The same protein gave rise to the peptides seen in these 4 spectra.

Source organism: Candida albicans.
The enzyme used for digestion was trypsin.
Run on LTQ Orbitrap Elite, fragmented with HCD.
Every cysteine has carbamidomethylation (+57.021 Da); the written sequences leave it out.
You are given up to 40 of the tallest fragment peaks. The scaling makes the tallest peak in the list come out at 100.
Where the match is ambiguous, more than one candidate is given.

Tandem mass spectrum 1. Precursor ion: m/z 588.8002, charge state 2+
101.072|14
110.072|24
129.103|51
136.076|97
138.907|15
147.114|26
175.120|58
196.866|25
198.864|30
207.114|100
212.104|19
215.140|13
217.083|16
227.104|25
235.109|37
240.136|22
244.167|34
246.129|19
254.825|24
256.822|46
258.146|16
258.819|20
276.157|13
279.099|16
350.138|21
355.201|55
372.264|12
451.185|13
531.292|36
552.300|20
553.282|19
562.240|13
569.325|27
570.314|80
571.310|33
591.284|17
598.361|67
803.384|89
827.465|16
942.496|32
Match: AYDTQPEKPK
Reliability: near certain, 99%
Labelled peaks: 207.114 a2; 136.076 imm(Y); 598.361 y5; 355.201 y6-NH3++; 129.103 y1-H2O; 235.109 b2; 244.167 y2; 942.496 y8; 147.114 y1; 227.104 int(PE); 240.136 int(EK-H2O); 350.138 b3; 553.282 y9++; 827.465 y7; 258.146 int(EK); 217.083 int(DT); 279.099 int(YD); 101.072 imm(Q); 451.185 b4; 372.264 y3

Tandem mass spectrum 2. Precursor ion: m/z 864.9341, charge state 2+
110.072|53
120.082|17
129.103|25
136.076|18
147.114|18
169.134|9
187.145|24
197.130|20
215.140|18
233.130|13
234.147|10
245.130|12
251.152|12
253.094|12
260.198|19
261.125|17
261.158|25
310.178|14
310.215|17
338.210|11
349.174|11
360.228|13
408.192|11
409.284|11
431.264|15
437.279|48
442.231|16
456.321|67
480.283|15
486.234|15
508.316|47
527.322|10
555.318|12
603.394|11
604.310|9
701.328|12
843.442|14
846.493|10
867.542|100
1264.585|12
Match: TILHNCFPFLHDSK
Reliability: near certain, 99%
Labelled peaks: 110.072 imm(H); 129.103 y1-H2O; 187.145 a2; 197.130 b2-H2O; 147.114 y1; 215.140 b2; 310.215 b3-H2O; 120.082 imm(F); 486.234 y4; 843.442 y7; 1264.585 y10; 701.328 y11++; 349.174 y3; 234.147 y2

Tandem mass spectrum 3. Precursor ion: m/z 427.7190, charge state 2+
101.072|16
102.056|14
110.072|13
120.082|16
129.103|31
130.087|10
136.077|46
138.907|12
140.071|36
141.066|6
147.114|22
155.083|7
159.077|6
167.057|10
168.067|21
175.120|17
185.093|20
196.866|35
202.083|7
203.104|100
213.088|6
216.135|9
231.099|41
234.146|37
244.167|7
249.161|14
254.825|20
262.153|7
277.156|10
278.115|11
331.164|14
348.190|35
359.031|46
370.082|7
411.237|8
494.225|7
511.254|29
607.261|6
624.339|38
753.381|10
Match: TELYNSK
Reliability: near certain, 99%
Labelled peaks: 203.104 a2; 136.077 imm(Y); 231.099 b2; 624.339 y5; 234.146 y2; 348.190 y3; 129.103 y1-H2O; 511.254 y4; 147.114 y1; 331.164 y3-NH3; 102.056 imm(E); 249.161 int(LY-CO); 278.115 int(YN); 753.381 y6; 130.087 y1-NH3; 277.156 int(LY); 216.135 y2-H2O; 202.083 int(NS); 494.225 y4-NH3; 213.088 b2-H2O

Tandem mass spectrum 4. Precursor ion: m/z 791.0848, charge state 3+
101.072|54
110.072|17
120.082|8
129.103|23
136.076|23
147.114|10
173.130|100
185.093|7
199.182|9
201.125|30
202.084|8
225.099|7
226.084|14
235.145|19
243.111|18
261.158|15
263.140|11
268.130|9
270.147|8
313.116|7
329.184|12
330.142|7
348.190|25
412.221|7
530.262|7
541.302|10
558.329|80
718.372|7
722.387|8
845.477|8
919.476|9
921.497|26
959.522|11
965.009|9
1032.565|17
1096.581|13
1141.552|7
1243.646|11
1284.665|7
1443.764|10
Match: SLQNSPSTISIFHNSSIPLSNK
Reliability: near certain, 99%
Labelled peaks: 173.130 a2; 558.329 y5; 101.072 imm(Q); 201.125 b2; 921.497 y17++; 348.190 y3; 129.103 y1-H2O; 243.111 int(QN); 110.072 imm(H); 261.158 y2; 1096.581 y10; 329.184 b3; 959.522 y9; 1243.646 y11; 147.114 y1; 541.302 y5-NH3; 1443.764 y13; 965.009 y18++; 722.387 y13++; 120.082 imm(F); 202.084 int(NS); 845.477 y8; 330.142 int(QNS); 412.221 int(PLSN); 185.093 int(SP); 530.262 b5

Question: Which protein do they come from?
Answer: Uncharacterized protein (CAALFM_C703030WA, G1UAZ9).

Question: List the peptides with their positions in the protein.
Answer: SLQNSPSTISIFHNSSIPLSNK (6-27), AYDTQPEKPK (35-44), TILHNCFPFLHDSK (77-90), TELYNSK (91-97).

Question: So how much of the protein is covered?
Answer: 31% coverage, from 53 of 172 residues.